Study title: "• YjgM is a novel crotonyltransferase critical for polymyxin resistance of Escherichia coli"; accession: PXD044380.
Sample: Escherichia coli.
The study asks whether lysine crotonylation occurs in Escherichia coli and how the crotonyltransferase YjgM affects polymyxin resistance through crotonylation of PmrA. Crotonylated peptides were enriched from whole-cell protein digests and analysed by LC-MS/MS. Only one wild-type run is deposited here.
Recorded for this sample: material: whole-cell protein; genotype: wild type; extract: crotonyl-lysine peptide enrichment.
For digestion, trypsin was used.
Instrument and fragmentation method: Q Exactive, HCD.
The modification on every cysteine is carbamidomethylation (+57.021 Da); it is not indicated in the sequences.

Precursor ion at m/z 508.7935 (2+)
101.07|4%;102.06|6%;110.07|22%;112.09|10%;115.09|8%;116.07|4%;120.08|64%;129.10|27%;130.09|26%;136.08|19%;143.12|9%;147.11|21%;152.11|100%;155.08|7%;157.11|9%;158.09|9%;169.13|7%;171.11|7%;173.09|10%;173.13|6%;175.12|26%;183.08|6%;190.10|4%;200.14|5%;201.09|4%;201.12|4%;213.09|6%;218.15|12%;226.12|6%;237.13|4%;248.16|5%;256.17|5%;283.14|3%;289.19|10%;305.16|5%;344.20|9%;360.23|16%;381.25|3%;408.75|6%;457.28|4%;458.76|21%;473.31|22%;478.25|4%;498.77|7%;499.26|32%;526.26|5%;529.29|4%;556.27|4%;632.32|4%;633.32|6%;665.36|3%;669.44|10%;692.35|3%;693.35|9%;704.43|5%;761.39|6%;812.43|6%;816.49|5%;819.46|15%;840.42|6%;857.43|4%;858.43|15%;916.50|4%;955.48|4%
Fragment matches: {"y1": 147.11, "y2": 218.15, "y3": 289.19, "y4": 360.23, "y5": 473.31, "y6": 669.44, "y7²⁺": 408.75, "b2": 201.09, "y1-H2O": 129.10, "y1-NH3": 130.09, "y2-H2O": 200.14, "y2-NH3": 201.12, "b2-H2O": 183.08, "b4-H2O": 526.26, "a1": 102.06, "a2": 173.09, "int(LAA)": 256.17, "int(K[Crotonyl]LA)": 381.25, "int(FK[Crotonyl]L)": 457.28, "F immonium": 120.08}
Putative IDs:
1) EAFK[Crotonyl]LAAAK: near certain, 99%
Mods: crotonylation on K4
Formula: C48H77N11O13
Monoisotopic mass: 1015.5702 Da
Backbone bonds with an ion: 7 of 8
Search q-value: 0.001
From protein: Large ribosomal subunit protein uL16 (rplP, P0ADY9)
Protein positions: 115-123
Organism: Escherichia coli
Neutral mass: 1015.572 Da
Residues whose order the peaks leave open: E1-A2